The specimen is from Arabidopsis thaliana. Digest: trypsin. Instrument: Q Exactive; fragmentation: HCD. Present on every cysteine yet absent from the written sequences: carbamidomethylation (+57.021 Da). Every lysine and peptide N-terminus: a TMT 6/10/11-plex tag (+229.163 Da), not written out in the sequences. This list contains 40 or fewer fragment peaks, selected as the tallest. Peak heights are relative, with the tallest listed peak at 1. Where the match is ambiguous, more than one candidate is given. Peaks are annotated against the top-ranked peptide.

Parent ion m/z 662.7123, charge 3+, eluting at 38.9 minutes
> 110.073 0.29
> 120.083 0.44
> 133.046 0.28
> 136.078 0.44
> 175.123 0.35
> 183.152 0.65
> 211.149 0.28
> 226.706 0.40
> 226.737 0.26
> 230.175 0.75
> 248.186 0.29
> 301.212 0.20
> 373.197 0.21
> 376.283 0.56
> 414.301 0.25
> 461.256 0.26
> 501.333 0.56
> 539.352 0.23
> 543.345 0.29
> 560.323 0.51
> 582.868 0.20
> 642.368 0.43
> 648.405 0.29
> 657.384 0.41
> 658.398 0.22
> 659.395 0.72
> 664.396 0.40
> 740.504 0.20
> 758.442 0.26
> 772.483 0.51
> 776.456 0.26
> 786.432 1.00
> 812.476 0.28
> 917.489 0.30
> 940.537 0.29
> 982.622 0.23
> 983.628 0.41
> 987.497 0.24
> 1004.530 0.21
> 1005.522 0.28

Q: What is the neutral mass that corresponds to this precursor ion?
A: 1985.115 Da. Working: subtract the proton mass 1.00728 from the m/z, then multiply by 3.

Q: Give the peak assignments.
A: y1 (175.123) | int. PI-CO (183.152) | int. PI (211.149) | tag ion (230.175) | b1 (301.212) | y3-NH3 (373.197) | b2 (414.301) | y4 (461.256) | b3 (543.345) | y5 (560.323) | y6-NH3 (642.368) | b4 (657.384) | b4 M+1 (658.398) | y6 (659.395) | a5 (758.442) | y7 (772.483) | b5 (786.432) | b6 (917.489) | y9 (982.622) | b7-NH3 (987.497) | b7 (1004.530)

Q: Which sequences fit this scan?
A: ALENEMSPILVVATNR
Conf.: secure, 99%
Alternative assignments: none

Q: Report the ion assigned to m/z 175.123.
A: At m/z 175.123: y1, corresponding to the last residue (R), charge 1+.

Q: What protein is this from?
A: RuvB-like helicase (AT9943_LOCUS23344, A0A7G2FL66), residues 289 to 304 (shared; other genes: 2).

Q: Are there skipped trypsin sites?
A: No.